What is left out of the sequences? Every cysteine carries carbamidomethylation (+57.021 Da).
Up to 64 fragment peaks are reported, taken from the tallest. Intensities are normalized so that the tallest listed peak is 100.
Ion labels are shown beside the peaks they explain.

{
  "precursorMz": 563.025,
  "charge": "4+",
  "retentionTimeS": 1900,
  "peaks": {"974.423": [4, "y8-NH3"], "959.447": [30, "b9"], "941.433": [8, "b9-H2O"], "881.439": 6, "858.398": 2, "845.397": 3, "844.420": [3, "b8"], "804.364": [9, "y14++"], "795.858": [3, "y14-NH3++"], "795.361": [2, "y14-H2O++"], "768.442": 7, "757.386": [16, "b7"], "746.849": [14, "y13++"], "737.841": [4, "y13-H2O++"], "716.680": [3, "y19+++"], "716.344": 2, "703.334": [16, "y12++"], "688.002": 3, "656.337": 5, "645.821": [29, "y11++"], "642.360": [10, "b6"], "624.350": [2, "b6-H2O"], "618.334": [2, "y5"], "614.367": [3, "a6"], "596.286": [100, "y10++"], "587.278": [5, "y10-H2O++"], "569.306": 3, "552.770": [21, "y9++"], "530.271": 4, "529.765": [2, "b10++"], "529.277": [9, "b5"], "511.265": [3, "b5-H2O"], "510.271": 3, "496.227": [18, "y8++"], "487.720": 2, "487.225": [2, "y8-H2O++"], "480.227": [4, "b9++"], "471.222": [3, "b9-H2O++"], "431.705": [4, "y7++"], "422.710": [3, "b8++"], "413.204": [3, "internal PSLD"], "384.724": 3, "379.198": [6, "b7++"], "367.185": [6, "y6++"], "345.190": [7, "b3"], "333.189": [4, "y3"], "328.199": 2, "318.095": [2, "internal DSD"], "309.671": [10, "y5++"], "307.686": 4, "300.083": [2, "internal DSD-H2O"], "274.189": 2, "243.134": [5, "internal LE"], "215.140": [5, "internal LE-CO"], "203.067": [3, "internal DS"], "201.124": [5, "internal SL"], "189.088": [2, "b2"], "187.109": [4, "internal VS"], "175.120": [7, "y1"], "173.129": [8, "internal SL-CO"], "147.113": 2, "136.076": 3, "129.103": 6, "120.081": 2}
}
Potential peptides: {"TSRPSLDSDVSLEEDRESAR": "99%"}
Elemental formula: C89H149N29O39 | Calculated monoisotopic mass: 2248.0567 Da | Explained intensity: 86% | Bonds covered: 16 of 19 | Source protein: Voltage-dependent L-type calcium channel subunit beta-3 (CACNB3, P54284) | Residues: 22-41 | Species: Homo sapiens | Neutral mass: 2248.071 Da

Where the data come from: The sample comes from Homo sapiens. Note that fragmentation was by HCD.